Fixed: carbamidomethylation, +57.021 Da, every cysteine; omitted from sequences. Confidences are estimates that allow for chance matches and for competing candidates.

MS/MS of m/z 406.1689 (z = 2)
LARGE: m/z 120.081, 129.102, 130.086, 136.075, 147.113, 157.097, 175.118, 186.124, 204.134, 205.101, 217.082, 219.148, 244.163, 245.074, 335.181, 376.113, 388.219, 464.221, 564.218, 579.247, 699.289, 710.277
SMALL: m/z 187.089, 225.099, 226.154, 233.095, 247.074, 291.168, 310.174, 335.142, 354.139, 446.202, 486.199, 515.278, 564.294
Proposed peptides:
1. TMDEMGK | very strong, 99%
Modified residues: none | Calculated monoisotopic mass: 810.3252 Da | Precursor error: -2.4 ppm | Share of listed intensity explained: 53% | Bonds covered: 6 of 6 | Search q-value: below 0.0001
Marked peaks:
129.102,y1-18
130.086,y1-17
147.113,y1
186.124,y2-18
204.134,y2
205.101,a2
233.095,b2
247.074,internal-MD
335.181,y3
446.202,y4-18
464.221,y4
579.247,y5
710.277,y6

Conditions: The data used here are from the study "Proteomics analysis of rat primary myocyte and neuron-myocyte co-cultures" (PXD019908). In terms of species, the sample is from Rattus norvegicus. The peptides result from digestion with trypsin. Data acquired on Q Exactive.